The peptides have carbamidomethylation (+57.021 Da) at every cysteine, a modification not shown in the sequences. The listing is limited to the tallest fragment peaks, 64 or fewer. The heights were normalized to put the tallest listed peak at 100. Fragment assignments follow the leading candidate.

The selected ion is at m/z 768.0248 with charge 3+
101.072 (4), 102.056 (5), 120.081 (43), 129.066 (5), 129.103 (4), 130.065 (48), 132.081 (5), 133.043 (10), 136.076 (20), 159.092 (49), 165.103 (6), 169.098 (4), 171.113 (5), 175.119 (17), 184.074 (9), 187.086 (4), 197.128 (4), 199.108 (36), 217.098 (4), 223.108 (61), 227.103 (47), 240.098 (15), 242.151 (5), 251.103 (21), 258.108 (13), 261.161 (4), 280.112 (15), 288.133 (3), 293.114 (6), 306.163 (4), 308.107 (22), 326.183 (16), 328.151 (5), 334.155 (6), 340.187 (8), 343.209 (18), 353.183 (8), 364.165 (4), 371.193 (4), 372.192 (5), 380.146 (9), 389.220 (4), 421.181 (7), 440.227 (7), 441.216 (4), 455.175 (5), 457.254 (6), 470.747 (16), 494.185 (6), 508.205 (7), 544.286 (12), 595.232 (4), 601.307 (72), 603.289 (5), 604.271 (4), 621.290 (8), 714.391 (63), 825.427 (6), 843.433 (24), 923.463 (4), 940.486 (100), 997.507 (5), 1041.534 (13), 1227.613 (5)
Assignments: 175.119 -> y1 +R; 343.209 -> y3 +PA; 457.254 -> y4 +N; 544.286 -> y5 +S; 601.307 -> y6 +G; 714.391 -> y7 +I; 843.433 -> y8 +E; 940.486 -> y9 +P; 470.747 -> y9 2+; 1041.534 -> y10 +T; 1227.613 -> y11 +W; 251.103 -> b2 +SY; 380.146 -> b3 +E; 508.205 -> b4 +Q; 621.290 -> b5 +L; 326.183 -> y3-NH3; 440.227 -> y4-NH3; 825.427 -> y8-H2O; 923.463 -> y9-NH3; 223.108 -> a2; 169.098 -> PA internal; 171.113 -> IG internal; 199.108 -> TP internal; 227.103 -> PE internal; 240.098 -> EQ-H2O internal; 242.151 -> QL internal; 258.108 -> EQ internal; 261.161 -> LF internal; 280.112 -> FC-CO internal; 288.133 -> WT internal; 293.114 -> YE internal; 306.163 -> FW-CO internal; 308.107 -> FC internal; 328.151 -> TPE internal; 334.155 -> FW internal; 340.187 -> PEI internal; 353.183 -> EQL-H2O internal; 371.193 -> EQL internal; 389.220 -> QLF internal; 455.175 -> FCF internal; 494.185 -> CFW internal; 595.232 -> CFWT internal; 101.072 -> Q immonium; 102.056 -> E immonium; 120.081 -> F immonium; 133.043 -> C(cam) immonium; 136.076 -> Y immonium; 159.092 -> W immonium
Best match: SYEQLFCFWTPEIGSNPAR
Confidence in the match: confident, 99%
Mods: only the fixed ones | Molecular formula: C105H148N26O31S | Monoisotopic mass: 2301.0525 Da | Share of listed intensity explained: 87% | Bonds covered: 14 of 18 | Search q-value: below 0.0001 | Neutral mass: 2301.053 Da

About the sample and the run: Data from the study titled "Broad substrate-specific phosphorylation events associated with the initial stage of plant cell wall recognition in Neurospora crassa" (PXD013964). Sample from Neurospora crassa. Proteins were cut into peptides with trypsin. Source instrument: Q Exactive.